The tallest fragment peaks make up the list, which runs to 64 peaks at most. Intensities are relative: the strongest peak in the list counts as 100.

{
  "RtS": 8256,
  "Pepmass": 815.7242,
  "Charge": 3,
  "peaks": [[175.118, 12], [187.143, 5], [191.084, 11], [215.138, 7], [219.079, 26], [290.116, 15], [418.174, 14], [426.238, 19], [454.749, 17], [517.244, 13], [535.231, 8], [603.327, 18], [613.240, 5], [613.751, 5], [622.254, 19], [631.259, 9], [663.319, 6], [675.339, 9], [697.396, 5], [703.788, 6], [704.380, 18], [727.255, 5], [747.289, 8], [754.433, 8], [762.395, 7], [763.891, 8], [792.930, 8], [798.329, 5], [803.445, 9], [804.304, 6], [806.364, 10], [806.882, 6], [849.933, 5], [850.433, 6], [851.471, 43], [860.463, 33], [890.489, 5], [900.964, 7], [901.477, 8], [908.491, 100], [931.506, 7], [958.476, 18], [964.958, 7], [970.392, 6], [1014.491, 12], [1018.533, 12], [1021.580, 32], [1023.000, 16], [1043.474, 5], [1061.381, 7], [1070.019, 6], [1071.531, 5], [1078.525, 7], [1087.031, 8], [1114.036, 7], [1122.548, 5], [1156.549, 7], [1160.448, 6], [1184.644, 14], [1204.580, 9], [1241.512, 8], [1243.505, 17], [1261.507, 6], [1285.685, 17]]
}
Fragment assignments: 697.396 is y7, 851.471 is y9, 426.238 is y9^2, 908.491 is y10, 454.749 is y10^2, 1021.580 is y11, 1184.644 is y12, 1285.685 is y13, 849.933 is y17^2, 964.958 is y19^2, 1014.491 is y20^2, 1078.525 is y21^2, 1114.036 is y22^2, 219.079 is b2, 290.116 is b3, 418.174 is b4, 517.244 is b5, 747.289 is b7, 1261.507 is b12, 890.489 is y10-H2O, 763.891 is y15-H2O^2, 1070.019 is y21-NH3^2, 1243.505 is b12-H2O, 191.084 is a2, 850.433 is y17^2 13C
Top hit: M[+15.9949]AAQVDDGPC[+57.0215]VTYIGPGGSGHLVK
Estimated confidence: very high
Molecular formula: C104H165N29O35S2
Theoretical neutral mass: 2444.1464 Da
Error: +1.8 ppm
Explained intensity: 54%

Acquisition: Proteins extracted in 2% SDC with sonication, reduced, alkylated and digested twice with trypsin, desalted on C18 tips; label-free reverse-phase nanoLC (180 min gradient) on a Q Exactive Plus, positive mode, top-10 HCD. Conditions of this sample: organism: Synechococcus; treatment: cyanophage infection. Peptides were produced with trypsin as the protease. Fragmented using HCD.